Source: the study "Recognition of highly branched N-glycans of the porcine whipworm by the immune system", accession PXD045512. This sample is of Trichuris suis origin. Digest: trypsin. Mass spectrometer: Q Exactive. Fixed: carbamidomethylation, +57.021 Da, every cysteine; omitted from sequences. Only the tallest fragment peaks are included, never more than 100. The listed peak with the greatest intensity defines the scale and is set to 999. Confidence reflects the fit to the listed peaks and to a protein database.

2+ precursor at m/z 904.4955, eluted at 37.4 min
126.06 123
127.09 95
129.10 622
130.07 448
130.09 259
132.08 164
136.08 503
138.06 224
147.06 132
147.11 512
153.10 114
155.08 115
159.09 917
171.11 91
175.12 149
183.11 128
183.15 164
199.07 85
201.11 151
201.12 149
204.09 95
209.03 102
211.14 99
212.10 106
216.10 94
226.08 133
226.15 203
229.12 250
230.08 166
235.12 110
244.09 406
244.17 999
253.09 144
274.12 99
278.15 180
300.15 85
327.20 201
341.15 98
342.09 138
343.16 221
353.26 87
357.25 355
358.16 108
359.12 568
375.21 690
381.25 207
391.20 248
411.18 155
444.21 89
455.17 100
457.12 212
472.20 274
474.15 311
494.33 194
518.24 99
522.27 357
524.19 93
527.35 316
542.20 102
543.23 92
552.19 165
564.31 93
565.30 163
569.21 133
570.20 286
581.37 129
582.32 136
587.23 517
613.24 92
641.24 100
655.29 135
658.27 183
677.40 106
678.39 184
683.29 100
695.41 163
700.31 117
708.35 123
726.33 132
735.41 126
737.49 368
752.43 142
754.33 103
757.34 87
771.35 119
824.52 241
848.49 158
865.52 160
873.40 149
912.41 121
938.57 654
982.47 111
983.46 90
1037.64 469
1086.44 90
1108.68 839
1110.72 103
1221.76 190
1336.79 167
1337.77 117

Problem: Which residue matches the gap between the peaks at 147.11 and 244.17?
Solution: The difference is 97.06, which corresponds to proline (P), residue mass 97.05.

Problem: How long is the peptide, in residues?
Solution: Its length is 17 residues.

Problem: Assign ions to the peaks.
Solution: 129.10 [y1-H2O], 130.09 [y1-NH3], 147.11 [y1], 201.12 [a2], 226.15 [y2-H2O], 229.12 [b2], 244.17 [y2], 300.15 [int. DIA], 343.16 [b3], 357.25 [y3], 358.16 [int. EDI], 359.12 [int. DNE], 381.25 [int. PIGL], 444.21 [a4], 455.17 [b4-NH3], 472.20 [b4], 474.15 [int. DNED], 494.33 [int. PIGLL], 527.35 [y5], 569.21 [b5-H2O], 570.20 [b5-NH3], 587.23 [b5], 683.29 [b6-NH3], 700.31 [b6], 737.49 [y7], 754.33 [b7-NH3], 771.35 [b7], 824.52 [y8], 938.57 [y9], 1037.64 [y10], 1108.68 [y11], 1221.76 [y12], 1336.79 [y13]

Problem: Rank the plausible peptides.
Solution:
  LDNEDIAVNSPIGLLPK - 0.99

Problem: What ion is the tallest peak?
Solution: The m/z 244.17 peak is y2, meaning the last 2 residues (PK), charge 1+.

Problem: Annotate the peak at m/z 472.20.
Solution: m/z: 472.20 | Ion: b4 | Description: the first 4 residues (LDNE), charge 1+

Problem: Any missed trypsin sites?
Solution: Missed cleavages: none.

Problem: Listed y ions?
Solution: y1, y2, y3, y5, y7, y8, y9, y10, y11, y12 and y13.